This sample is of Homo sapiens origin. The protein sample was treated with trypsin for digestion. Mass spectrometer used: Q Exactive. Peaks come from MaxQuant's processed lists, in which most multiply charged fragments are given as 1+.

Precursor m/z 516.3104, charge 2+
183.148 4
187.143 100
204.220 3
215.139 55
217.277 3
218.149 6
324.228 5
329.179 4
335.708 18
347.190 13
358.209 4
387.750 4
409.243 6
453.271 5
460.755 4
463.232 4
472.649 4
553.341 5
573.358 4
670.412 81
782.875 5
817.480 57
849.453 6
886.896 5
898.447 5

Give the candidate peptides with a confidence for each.
TLFPLIEAK [99%]

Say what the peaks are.
218.149 -> y2 +AK; 347.190 -> y3 +E; 573.358 -> y5 +LI; 670.412 -> y6 +P; 335.708 -> y6++; 817.480 -> y7 +F; 409.243 -> y7++; 215.139 -> b2 +TL; 329.179 -> y3-H2O; 187.143 -> a2; 324.228 -> int. PLI; 358.209 -> int. LFP; 453.271 -> int. PLIE

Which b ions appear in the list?
b2.

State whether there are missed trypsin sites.
No site was missed.

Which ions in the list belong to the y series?
y2, y3, y5, y6 and y7.

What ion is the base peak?
The peak at m/z 187.143 is the ion a2, which here means the first 2 residues (TL), charge 1+, minus CO.